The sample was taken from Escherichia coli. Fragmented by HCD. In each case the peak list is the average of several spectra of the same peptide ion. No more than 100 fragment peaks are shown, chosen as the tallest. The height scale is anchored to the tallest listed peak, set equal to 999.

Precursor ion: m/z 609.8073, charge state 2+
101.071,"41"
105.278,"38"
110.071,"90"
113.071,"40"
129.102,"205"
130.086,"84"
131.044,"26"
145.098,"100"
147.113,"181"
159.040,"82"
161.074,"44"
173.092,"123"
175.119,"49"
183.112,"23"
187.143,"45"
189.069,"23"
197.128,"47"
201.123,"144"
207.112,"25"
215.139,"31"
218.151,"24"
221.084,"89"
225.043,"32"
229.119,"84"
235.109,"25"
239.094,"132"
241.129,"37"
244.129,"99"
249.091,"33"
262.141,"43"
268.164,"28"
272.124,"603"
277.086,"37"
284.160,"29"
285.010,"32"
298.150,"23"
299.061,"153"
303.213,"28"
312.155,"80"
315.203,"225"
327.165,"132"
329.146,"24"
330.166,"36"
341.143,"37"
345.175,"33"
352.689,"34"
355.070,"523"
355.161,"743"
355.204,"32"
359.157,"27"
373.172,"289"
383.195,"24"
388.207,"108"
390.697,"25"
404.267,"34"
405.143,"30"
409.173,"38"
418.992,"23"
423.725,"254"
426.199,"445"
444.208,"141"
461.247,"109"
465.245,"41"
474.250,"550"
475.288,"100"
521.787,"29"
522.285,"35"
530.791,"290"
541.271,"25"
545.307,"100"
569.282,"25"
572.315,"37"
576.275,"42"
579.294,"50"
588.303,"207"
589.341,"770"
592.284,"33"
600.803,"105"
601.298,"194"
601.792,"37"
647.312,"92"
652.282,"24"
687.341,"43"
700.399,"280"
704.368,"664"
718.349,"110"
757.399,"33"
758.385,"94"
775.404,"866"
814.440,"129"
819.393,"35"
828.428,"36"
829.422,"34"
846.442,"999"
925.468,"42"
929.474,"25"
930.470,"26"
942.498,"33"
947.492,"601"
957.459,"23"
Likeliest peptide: [Carbamyl]-DLTAADGQTRK
ID confidence: 0.99
Other possibilities: none
Elemental formula: C48H83N17O20; Theoretical neutral mass: 1217.6000 Da; Bonds covered: 8 of 10; Taxon: Escherichia coli; Order not fixed by the main ion series: G7-T9
Identified fragments:
mz,ion
846.442,y8
775.404,y7
589.341,y5
355.161,b3-H2O
704.368,y6
272.124,b2
947.492,y9
474.250,y9^2
426.199,b4-H2O
530.791,y10^2
373.172,b3
423.725,y8^2
129.102,y1-H2O
601.298,p-NH3^2
147.113,y1
444.208,b4
173.092,internal TA
388.207,y7^2
600.803,p-H2O^2
145.098,internal TA-CO
244.129,a2
758.385,y7-NH3
130.086,y1-NH3
159.040,b1
197.128,internal LT-H2O
187.143,internal LT-CO
687.341,y6-NH3
465.245,y9-H2O^2
101.071,immonium Q
572.315,y5-NH3
601.792,p-NH3^2 iso1
828.428,y8-H2O
522.285,y10-H2O^2 iso1
829.422,y8-NH3
352.689,y6^2
345.175,a3
757.399,y7-H2O
215.139,internal LT
521.787,y10-H2O^2
303.213,y2
359.157,internal TAAD
131.044,a1
930.470,y9-NH3
929.474,y9-H2O